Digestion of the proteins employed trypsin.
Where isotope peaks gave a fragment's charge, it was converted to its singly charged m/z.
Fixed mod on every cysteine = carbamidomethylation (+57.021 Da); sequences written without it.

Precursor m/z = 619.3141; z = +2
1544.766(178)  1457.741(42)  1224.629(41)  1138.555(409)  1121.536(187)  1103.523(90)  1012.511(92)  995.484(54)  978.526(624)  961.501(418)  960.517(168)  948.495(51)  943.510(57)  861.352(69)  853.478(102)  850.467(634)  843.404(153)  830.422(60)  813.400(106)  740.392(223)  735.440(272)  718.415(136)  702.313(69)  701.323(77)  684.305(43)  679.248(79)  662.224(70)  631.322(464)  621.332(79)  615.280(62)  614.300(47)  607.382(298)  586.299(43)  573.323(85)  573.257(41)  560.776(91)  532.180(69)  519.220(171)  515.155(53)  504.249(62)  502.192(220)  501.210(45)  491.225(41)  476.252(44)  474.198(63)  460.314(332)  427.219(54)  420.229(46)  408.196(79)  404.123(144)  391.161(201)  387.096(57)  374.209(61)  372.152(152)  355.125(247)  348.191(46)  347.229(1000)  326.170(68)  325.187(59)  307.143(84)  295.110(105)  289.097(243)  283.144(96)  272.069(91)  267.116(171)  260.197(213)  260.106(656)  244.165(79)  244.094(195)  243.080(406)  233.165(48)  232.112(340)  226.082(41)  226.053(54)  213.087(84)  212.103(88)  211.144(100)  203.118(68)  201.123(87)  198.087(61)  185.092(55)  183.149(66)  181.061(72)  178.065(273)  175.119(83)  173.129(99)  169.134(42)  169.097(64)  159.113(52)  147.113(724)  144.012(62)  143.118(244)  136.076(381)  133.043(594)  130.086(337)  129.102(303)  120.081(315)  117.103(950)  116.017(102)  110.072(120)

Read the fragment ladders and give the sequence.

The 2+ precursor ion, m/z 619.3141, has neutral mass 1236.614 Da.

y-ion series, C-terminus onward, starting at 19.018 (water plus a proton):
y1 147.113: +128.095 = K
y2 260.197: +113.084 = L/I
y3 347.229: +87.032 = S
y4 460.314: +113.085 = L/I
y5 607.382: +147.068 = F
y6 735.440: +128.058 = Q
y7 850.467: +115.027 = D
y8 978.526: +128.059 = Q
y9 1138.555: +160.029 = C(+57.02)
Mass difference, last y ion to MH+: 99.07 = V

The peptide matched here is VCQDQFISIK; its mass is calculated as 1236.617 Da. The masses do not tell L from I, so that choice is not read from the ladders.

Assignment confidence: 99%
Fragment ions: immonium F (120.081); y1-H2O (129.102); y1-NH3 (130.086); immonium C(cam) (133.043); y1 (147.113); int IS-CO (173.129); int IS (201.123); a2 (232.112); int QD (244.094); b2 (260.106); y2 (260.197); int CQ (289.097); y3 (347.229); int FIS (348.191); int QDQ (372.152); int DQF (391.161); int CQD (404.123); y4 (460.314); int QFIS (476.252); int DQFI (504.249); int QDQF (519.220); int CQDQ (532.180); y9-H2O++ (560.776); y5 (607.382); y6-NH3 (718.415); y6 (735.440); y7 (850.467); y8-H2O (960.517); y8-NH3 (961.501); y8 (978.526); y9-NH3 (1121.536); y9 (1138.555)